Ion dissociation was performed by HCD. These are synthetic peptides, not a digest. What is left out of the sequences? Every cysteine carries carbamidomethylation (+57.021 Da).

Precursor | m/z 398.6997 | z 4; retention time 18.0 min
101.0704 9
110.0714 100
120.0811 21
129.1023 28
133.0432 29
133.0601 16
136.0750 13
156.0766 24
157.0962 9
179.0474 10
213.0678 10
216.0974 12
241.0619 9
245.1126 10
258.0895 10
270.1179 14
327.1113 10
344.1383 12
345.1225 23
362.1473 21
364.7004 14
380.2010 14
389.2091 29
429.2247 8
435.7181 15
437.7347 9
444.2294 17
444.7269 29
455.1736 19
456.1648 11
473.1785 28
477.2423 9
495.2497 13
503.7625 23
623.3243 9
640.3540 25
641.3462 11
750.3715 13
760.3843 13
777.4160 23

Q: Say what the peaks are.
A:
- 133.0601: y1 +N
- 270.1179: y2 +H
- 640.3540: y5 +TRL
- 777.4160: y6 +H
- 389.2091: y6²⁺
- 503.7625: y8²⁺ +TQ
- 258.0895: b2 +CP
- 345.1225: b3 +S
- 473.1785: b4 +Q
- 623.3243: y5-NH3
- 760.3843: y6-NH3
- 380.2010: y6-H2O²⁺
- 444.2294: y7-H2O²⁺
- 444.7269: y7-NH3²⁺
- 495.2497: y8-NH3²⁺
- 327.1113: b3-H2O
- 455.1736: b4-H2O
- 133.0432: a1
- 216.0974: int. SQ
- 101.0704: imm(Q)
- 110.0714: imm(H)

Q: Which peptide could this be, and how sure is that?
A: CPSQLTQHTRLHN (99%)

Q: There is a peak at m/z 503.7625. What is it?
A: Identity of m/z 503.7625: y8²⁺ - the last 8 residues (TQHTRLHN), charge 2+.

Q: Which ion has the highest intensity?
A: The ion observed at m/z 110.0714 is imm(H). It represents the immonium ion of histidine.